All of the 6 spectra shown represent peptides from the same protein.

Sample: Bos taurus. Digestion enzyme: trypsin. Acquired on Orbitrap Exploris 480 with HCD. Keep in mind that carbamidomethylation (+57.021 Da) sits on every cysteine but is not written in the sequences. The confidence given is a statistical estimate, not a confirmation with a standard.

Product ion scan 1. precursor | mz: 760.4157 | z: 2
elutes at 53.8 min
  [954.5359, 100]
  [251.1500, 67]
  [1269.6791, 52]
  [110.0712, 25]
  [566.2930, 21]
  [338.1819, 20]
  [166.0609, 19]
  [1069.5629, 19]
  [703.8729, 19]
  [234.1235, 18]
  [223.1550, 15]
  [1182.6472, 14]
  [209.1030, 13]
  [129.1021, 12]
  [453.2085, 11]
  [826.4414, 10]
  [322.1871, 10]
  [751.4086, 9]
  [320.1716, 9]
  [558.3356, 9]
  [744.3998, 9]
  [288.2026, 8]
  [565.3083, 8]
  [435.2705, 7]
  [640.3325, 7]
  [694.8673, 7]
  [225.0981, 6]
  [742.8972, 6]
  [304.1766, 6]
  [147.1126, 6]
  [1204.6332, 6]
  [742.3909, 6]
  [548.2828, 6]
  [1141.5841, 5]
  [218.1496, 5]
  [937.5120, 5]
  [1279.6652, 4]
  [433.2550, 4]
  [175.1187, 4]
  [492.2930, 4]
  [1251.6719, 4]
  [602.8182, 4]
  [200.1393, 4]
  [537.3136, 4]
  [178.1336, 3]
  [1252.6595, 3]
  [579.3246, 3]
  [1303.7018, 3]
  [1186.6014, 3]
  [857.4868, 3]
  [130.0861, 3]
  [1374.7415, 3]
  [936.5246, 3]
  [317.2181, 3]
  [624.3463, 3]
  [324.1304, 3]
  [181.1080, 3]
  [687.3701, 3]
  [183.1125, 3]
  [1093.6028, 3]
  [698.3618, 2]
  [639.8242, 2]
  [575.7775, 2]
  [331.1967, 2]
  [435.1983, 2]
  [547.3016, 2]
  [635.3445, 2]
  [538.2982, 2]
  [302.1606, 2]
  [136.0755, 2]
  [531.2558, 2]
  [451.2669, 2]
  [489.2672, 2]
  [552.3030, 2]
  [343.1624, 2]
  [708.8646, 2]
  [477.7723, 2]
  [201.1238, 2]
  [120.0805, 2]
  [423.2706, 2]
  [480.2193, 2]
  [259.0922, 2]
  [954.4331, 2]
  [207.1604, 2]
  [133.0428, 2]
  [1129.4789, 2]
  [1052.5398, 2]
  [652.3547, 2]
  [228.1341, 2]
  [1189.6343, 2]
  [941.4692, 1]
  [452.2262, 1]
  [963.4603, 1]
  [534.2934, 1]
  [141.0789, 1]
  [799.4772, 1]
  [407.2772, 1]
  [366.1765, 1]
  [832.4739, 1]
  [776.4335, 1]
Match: LHSLDPLGEARPSK
How sure: 99%
Also possible: none in contention
Assignments: y1 +K at 147.1126, y3 +PS at 331.1967, y5 +AR at 558.3356, y7 +GE at 744.3998, y8 +L at 857.4868, y9 +P at 954.5359, y9++ at 477.7723, y10 +D at 1069.5629, y11 +L at 1182.6472, y12 +S at 1269.6791, y12++ at 635.3445, y13++ +H at 703.8729, b2 +LH at 251.1500, b3 +S at 338.1819, b4 +L at 451.2669, b5 +D at 566.2930, b7 +PL at 776.4335, b11 at 1189.6343, y1-H2O at 129.1021, y1-NH3 at 130.0861, y9-H2O at 936.5246, y9-NH3 at 937.5120, y10-NH3 at 1052.5398, y12-H2O at 1251.6719, y12-NH3 at 1252.6595, y13-H2O++ at 694.8673, b3-H2O at 320.1716, b4-H2O at 433.2550, b5-H2O at 548.2828, a2 at 223.1550, a4 at 423.2706, a5 at 538.2982, precursor-H2O++ at 751.4086, int(SL-H2O) at 183.1125, int(SL) at 201.1238, int(HS) at 225.0981, int(HSLD) at 453.2085, int(PLGEAR) at 624.3463, imm H at 110.0712

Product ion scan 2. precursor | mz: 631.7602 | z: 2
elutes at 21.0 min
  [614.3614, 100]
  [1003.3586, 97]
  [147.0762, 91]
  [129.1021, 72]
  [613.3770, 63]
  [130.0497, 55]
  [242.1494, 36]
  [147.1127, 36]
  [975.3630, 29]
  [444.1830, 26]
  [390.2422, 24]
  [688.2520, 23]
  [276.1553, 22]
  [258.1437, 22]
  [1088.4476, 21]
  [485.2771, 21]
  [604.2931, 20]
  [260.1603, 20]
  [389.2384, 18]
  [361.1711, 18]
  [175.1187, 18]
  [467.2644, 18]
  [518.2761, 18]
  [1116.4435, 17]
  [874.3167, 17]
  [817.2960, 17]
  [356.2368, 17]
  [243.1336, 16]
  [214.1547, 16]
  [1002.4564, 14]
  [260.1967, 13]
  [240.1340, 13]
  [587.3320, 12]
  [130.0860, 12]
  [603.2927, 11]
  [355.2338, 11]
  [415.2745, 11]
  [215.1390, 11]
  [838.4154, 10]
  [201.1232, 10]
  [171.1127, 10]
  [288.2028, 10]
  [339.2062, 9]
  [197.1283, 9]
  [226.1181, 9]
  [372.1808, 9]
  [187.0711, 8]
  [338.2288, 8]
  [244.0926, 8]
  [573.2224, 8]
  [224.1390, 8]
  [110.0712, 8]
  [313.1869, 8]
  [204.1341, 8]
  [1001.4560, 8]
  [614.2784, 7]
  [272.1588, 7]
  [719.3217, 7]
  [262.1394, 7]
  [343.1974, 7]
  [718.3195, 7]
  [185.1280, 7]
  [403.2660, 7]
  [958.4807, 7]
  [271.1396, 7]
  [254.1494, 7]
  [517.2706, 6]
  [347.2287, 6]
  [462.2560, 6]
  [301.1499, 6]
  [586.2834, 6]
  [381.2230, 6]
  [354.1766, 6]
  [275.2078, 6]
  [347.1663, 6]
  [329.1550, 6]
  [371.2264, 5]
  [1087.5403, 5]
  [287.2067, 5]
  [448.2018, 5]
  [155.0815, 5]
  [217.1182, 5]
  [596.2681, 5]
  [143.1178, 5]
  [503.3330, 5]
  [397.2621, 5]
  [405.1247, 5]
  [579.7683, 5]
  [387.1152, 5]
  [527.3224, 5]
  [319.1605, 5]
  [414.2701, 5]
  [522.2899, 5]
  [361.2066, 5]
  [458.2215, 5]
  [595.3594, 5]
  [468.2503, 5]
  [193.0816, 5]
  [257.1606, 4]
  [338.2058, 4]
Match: RGDDEDEGEIQ
How sure: 99%
Also possible: none in contention
Assignments: y1 +Q at 147.0762, y2 +I at 260.1603, b3 +RGD at 329.1550, b4 +D at 444.1830, b5 +E at 573.2224, b6 +D at 688.2520, b7 +E at 817.2960, b8 +G at 874.3167, b9 +E at 1003.3586, b10 +I at 1116.4435, y1-NH3 at 130.0497, y2-H2O at 242.1494, y2-NH3 at 243.1336, a9 at 975.3630, a10 at 1088.4476

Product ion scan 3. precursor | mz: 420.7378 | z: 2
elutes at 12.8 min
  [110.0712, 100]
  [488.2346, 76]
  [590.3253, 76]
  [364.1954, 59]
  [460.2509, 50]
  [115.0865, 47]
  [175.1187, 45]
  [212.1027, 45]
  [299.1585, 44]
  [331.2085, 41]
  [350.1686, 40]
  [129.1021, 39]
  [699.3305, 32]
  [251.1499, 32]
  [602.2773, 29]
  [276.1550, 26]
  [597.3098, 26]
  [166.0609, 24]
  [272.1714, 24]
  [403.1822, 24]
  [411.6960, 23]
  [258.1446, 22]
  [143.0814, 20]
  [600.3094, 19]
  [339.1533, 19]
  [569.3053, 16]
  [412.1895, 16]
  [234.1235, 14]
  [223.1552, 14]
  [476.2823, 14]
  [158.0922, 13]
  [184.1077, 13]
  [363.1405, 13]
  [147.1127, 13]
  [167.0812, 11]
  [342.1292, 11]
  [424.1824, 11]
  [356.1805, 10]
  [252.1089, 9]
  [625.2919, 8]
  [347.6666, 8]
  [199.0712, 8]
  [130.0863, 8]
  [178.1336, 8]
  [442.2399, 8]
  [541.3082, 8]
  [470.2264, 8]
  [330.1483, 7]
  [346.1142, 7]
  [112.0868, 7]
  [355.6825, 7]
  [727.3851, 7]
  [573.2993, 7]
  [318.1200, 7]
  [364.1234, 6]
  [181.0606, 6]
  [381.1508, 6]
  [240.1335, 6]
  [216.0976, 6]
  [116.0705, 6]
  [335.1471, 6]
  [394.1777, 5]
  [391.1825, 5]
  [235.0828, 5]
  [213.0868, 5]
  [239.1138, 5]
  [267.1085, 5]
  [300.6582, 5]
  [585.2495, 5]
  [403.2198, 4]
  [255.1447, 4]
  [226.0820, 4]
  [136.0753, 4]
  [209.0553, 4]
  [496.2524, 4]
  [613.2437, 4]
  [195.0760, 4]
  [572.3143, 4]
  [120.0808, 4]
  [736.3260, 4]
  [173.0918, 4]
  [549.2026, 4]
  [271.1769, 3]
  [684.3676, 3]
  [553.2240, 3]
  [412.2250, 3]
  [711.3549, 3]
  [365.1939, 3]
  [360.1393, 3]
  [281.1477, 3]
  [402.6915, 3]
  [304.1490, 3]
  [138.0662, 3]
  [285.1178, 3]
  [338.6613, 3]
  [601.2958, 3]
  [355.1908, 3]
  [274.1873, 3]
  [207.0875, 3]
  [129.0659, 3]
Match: LHNSTIR
How sure: 90%
Also possible: none in contention
Assignments: y1 +R at 175.1187, y4 +STI at 476.2823, y5 +N at 590.3253, y6 +H at 727.3851, y6++ at 364.1954, b2 +LH at 251.1499, b3 +N at 365.1939, y1-NH3 at 158.0922, y2-NH3 at 271.1769, y5-H2O at 572.3143, y5-NH3 at 573.2993, y6-H2O++ at 355.1908, y6-NH3++ at 355.6825, a2 at 223.1552, precursor-NH3++ at 412.2250, imm H at 110.0712, imm R-NH3 at 112.0868

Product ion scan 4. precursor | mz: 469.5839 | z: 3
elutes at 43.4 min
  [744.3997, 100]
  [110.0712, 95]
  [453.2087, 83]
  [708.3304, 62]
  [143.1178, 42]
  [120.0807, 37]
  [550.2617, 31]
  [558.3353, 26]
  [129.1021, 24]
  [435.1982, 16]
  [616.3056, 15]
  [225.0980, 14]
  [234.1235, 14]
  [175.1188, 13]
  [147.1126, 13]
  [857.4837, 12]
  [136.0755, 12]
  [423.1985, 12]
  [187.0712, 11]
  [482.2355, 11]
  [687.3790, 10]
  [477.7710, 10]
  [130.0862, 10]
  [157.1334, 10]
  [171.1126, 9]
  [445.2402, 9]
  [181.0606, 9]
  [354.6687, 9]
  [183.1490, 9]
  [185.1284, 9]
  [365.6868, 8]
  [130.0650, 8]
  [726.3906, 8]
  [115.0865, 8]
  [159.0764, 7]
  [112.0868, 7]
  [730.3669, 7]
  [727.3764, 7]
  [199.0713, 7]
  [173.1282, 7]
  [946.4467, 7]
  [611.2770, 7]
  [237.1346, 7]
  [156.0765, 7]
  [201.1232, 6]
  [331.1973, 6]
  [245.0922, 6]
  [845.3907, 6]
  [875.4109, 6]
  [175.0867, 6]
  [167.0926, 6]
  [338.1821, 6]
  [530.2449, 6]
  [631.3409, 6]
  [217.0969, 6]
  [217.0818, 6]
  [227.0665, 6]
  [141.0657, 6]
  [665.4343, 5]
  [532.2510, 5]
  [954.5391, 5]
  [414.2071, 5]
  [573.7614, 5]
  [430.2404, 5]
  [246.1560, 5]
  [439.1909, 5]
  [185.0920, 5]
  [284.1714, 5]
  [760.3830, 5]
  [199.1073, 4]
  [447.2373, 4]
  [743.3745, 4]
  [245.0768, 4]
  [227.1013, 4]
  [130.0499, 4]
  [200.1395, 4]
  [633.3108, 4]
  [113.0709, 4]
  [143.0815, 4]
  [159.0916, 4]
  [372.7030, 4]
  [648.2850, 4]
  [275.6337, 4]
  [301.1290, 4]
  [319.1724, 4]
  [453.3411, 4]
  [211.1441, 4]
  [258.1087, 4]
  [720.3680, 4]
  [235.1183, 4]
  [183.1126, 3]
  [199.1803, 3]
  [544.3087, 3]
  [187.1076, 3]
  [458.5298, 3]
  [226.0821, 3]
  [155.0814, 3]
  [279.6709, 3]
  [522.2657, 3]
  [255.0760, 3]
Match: HSLDPLGEARPSK
How sure: 99%
Also possible: none in contention
Assignments: y1 +K at 147.1126, y3 +PS at 331.1973, y5 +AR at 558.3353, y5++ at 279.6709, y6 +E at 687.3790, y7 +G at 744.3997, y7++ at 372.7030, y8 +L at 857.4837, y9 +P at 954.5391, y9++ at 477.7710, b2 +HS at 225.0980, b3 +L at 338.1821, b4 +D at 453.2087, b5 +P at 550.2617, b5++ at 275.6337, b7 +LG at 720.3680, y1-H2O at 129.1021, y1-NH3 at 130.0862, y7-H2O at 726.3906, y7-NH3 at 727.3764, b4-H2O at 435.1982, b5-H2O at 532.2510, a5 at 522.2657, int(LG-CO) at 143.1178, int(GE-CO) at 159.0764, int(LG) at 171.1126, int(SL-CO) at 173.1282, int(SL-H2O) at 183.1126, int(PL-CO) at 183.1490, int(PS) at 185.0920, int(GE) at 187.0712, int(SL) at 201.1232, int(PL) at 211.1441, int(GEA) at 258.1087, int(GEAR) at 414.2071, imm H at 110.0712, imm R-NH3 at 112.0868

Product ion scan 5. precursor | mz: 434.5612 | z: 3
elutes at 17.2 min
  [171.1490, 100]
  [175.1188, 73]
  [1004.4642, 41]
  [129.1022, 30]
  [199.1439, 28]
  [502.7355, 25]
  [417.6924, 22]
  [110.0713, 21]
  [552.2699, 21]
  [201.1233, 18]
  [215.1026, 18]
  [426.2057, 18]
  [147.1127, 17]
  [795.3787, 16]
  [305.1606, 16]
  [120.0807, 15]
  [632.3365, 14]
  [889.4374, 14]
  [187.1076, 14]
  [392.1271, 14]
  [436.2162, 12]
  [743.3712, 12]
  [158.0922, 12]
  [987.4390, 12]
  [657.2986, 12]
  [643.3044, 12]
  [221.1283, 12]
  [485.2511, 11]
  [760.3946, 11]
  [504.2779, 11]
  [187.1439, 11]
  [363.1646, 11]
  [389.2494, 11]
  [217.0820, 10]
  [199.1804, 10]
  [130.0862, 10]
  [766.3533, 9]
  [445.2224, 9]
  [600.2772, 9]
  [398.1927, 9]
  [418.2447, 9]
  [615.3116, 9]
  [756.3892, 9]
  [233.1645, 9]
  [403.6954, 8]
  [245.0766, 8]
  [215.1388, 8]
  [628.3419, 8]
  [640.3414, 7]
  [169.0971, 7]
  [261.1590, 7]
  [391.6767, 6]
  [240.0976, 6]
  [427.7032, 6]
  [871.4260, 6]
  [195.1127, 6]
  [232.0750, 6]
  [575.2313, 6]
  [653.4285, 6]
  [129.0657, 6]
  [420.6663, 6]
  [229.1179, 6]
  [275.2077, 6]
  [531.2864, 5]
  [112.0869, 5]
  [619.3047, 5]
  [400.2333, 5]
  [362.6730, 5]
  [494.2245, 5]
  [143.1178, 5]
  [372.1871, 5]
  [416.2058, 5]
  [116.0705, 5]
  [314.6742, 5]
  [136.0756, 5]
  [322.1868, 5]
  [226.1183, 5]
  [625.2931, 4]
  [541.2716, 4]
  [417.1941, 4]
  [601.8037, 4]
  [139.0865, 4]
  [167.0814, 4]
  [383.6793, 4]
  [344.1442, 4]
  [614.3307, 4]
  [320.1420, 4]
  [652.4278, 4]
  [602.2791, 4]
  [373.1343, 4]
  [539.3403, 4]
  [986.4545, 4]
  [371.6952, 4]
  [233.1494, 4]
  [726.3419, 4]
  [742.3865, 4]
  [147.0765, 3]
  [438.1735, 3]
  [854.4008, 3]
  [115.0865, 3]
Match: VVVDEQQDNKK
How sure: 99%
Also possible: none in contention
Assignments: y1 +K at 147.1127, y2 +K at 275.2077, y3 +N at 389.2494, y4 +D at 504.2779, y5 +Q at 632.3365, y6 +Q at 760.3946, y7 +E at 889.4374, y7++ at 445.2224, y8 +D at 1004.4642, y8++ at 502.7355, y9++ +V at 552.2699, y10++ +V at 601.8037, b2 +VV at 199.1439, y1-H2O at 129.1022, y1-NH3 at 130.0862, y5-H2O at 614.3307, y5-NH3 at 615.3116, y6-H2O at 742.3865, y6-NH3 at 743.3712, y6-H2O++ at 371.6952, y6-NH3++ at 372.1871, y7-H2O at 871.4260, y7-H2O++ at 436.2162, y8-H2O at 986.4545, y8-NH3 at 987.4390, y8-NH3++ at 494.2245, a2 at 171.1490, int(VDE) at 344.1442, int(DEQ) at 373.1343

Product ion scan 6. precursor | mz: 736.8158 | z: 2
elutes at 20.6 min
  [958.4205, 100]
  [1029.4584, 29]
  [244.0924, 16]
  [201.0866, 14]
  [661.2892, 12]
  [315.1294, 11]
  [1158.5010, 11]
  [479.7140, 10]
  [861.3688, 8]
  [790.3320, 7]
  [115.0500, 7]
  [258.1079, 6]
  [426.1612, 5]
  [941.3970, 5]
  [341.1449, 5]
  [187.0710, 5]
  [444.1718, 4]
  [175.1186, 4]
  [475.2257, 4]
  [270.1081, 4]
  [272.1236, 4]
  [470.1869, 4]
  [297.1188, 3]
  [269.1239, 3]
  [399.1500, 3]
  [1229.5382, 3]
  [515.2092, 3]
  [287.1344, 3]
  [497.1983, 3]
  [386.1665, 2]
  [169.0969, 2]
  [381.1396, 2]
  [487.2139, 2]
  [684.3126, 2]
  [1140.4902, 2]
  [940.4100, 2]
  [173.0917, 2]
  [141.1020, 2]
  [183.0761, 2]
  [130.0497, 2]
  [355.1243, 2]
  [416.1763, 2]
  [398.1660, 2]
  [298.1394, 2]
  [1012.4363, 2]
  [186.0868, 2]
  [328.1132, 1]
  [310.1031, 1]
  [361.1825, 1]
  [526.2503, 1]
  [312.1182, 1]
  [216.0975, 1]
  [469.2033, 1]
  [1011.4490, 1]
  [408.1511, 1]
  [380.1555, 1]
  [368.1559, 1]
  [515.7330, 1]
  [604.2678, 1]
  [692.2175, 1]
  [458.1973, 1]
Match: GGEAEAPAEGENGER
How sure: 99%
Also possible: none in contention
Assignments: y1 +R at 175.1186, y3 +GE at 361.1825, y4 +N at 475.2257, y5 +E at 604.2678, y6 +G at 661.2892, y7 +E at 790.3320, y8 +A at 861.3688, y9 +P at 958.4205, y9++ at 479.7140, y10 +A at 1029.4584, y11 +E at 1158.5010, y12 +A at 1229.5382, b2 +GG at 115.0500, b3 +E at 244.0924, b4 +A at 315.1294, b5 +E at 444.1718, b6 +A at 515.2092, y2-NH3 at 287.1344, y4-NH3 at 458.1973, y9-H2O at 940.4100, y9-NH3 at 941.3970, y10-H2O at 1011.4490, y10-NH3 at 1012.4363, y11-H2O at 1140.4902, b4-H2O at 297.1188, b5-H2O at 426.1612, b6-H2O at 497.1983, a3 at 216.0975, a5 at 416.1763, a6 at 487.2139, int(AP-CO) at 141.1020, int(AP) at 169.0969, int(EA-CO) at 173.0917, int(EA-H2O) at 183.0761, int(GE) at 187.0710, int(EA) at 201.0866, int(GEA) at 258.1079, int(AEA) at 272.1236, int(EAP) at 298.1394

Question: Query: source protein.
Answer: Sodium/potassium/calcium exchanger 1 (SLC24A1, Q28139).

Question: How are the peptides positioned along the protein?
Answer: VVVDEQQDNKK (630-640), LHNSTIR (656-662), LHSLDPLGEARPSK (670-683), HSLDPLGEARPSK (671-683), GGEAEAPAEGENGER (751-765), RGDDEDEGEIQ (793-803).

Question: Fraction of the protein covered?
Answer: The sequence coverage is 58 of 1216 residues, equal to 5%.